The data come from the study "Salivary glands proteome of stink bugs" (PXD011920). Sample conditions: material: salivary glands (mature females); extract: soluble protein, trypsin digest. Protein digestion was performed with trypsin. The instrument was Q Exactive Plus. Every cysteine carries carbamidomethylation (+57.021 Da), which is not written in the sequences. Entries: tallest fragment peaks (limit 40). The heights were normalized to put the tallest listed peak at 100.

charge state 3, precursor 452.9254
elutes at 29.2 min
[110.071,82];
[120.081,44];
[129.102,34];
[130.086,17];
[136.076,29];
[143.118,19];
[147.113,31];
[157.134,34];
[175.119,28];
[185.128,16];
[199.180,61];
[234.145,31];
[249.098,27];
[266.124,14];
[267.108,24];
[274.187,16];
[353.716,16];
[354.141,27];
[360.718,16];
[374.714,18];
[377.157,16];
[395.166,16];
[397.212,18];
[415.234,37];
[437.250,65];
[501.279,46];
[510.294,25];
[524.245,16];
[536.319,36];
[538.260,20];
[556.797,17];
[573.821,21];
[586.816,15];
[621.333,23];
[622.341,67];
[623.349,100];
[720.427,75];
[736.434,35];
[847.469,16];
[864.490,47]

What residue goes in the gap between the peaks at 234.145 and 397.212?
The step is 163.067; tyrosine (Y) has residue mass 163.063 and matches it.

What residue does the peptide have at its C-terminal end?
Lysine, i.e. K.

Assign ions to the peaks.
mz,ion
147.113,y1 +K
234.145,y2 +S
397.212,y3 +Y
510.294,y4 +L
720.427,y6 +PI
360.718,y6++
586.816,y10++
622.341,y11++ +A
185.128,b2 +LA
538.260,b5 +TDH
847.469,b8 +VPI
129.102,y1-H2O
130.086,y1-NH3
415.234,b8-H2O++
157.134,a2
354.141,int. TDH
110.071,Imm-H
136.076,Imm-Y

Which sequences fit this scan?
LATDHVPILYSK
Confidence in the match: 90%
Next best: none

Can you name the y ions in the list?
y1, y2, y3, y4, y6, y10 and y11.